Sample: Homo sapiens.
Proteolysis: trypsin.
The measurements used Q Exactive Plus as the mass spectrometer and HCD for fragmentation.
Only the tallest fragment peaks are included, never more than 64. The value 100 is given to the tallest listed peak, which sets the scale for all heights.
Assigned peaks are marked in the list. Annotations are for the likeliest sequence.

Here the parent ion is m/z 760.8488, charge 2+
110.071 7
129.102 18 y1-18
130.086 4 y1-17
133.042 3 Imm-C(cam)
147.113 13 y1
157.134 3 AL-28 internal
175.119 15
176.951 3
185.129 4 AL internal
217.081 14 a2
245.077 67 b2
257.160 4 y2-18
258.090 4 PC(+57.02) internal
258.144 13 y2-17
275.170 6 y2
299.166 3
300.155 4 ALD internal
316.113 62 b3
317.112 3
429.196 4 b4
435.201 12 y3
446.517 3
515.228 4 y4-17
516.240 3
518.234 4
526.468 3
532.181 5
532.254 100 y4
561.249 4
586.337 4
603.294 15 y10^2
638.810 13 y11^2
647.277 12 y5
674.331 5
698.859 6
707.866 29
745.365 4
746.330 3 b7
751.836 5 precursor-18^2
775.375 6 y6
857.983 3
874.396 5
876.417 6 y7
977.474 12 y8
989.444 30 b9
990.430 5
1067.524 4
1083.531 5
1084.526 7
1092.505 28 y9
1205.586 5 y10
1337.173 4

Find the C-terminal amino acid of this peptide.
K, that is, lysine.

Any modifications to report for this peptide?
Yes, modified as follows: carbamidomethylation on C11.

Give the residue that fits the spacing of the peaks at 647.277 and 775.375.
The gap is 128.098, which matches lysine (K), residue mass 128.095.

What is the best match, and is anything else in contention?
DEALDTTKDPC(+57.02)QK (0.99)

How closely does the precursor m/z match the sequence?
The computed m/z is 760.8485; the error is therefore +0.4 ppm.

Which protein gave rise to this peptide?
Testican-2 (SPOCK2, Q92563), residues 80 to 92.

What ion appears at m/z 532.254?
The ion y4 gives the peak at m/z 532.254; it corresponds to the last 4 residues (PCQK), charge 1+.